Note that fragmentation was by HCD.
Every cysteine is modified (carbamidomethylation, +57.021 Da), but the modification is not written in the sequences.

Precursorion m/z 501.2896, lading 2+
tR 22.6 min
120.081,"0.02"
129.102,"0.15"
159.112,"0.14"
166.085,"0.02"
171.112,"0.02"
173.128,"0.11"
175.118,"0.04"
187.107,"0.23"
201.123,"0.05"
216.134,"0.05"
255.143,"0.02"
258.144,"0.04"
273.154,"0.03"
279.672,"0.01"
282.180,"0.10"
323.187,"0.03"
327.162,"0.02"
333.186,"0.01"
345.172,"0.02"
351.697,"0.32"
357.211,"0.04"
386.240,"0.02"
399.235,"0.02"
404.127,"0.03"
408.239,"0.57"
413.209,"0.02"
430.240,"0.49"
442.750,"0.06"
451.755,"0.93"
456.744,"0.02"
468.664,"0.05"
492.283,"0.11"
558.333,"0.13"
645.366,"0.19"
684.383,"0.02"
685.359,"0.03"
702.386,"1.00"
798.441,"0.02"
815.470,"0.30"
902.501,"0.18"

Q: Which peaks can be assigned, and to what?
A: 702.386: y(7) | 451.755: y(9)++ | 408.239: y(8)++ | 430.240: y(4) | 351.697: y(7)++ | 815.470: y(8) | 187.107: b(2) | 645.366: y(6) | 902.501: y(9) | 159.112: a(2) | 558.333: y(5) | 492.283: p-H2O++ | 173.128: int SI-CO | 282.180: b(3)-H2O | 442.750: y(9)-H2O++ | 216.134: int SK | 201.123: int SI | 258.144: int SIG | 175.118: y(1) | 357.211: b(4) | 685.359: y(7)-NH3 | 323.187: y(6)++ | 273.154: int GSK | 399.235: y(8)-H2O++ | 413.209: y(4)-NH3 | 684.383: y(7)-H2O | 255.143: int GSK-H2O | 386.240: int IGSK | 798.441: y(8)-NH3 | 171.112: int IG | 279.672: y(5)++ | 333.186: y(3)

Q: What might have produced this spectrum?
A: VSIGSKPSAR (confidence 99%)

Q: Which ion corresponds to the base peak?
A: m/z 702.386 is due to y(7), that is, the last 7 residues (GSKPSAR), charge 1+.